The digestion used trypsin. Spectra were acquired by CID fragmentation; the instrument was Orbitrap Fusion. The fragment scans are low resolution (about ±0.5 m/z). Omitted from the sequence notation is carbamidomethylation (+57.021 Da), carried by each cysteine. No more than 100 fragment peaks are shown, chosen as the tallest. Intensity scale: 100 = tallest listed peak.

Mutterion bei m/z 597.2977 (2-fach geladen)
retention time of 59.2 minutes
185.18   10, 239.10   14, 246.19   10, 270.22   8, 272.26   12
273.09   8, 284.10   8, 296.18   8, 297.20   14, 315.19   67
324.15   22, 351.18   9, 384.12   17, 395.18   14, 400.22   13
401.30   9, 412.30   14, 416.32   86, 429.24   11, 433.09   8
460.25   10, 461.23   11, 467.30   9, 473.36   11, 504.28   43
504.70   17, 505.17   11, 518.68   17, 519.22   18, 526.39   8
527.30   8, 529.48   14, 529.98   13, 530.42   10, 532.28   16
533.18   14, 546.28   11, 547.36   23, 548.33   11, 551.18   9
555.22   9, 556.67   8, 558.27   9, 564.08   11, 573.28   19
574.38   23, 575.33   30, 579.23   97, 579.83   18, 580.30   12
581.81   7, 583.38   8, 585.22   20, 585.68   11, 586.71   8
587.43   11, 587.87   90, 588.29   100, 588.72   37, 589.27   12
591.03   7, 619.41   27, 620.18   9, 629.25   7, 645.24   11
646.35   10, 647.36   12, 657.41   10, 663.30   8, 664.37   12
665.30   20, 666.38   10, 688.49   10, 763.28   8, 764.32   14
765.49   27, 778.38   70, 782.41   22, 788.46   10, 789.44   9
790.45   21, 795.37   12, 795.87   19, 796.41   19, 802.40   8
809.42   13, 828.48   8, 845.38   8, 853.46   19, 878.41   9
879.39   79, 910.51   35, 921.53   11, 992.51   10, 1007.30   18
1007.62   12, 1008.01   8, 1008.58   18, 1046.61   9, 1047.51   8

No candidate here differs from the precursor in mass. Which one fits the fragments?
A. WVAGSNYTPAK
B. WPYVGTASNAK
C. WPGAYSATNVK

Option: C; peptide: WPGAYSATNVK. Counting the matched b and y ions gives 8 for A, 8 for B and 13 for C.

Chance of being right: 0.99
Peak annotations: [(246.19, "y2"), (461.23, "y4"), (532.28, "y5"), (619.41, "y6"), (782.41, "y7"), (853.46, "y8"), (910.51, "y9"), (1007.62, "y10"), (504.28, "y10²⁺"), (284.10, "b2"), (412.30, "b4"), (575.33, "b5"), (1047.51, "b10"), (588.29, "p-H2O²⁺")]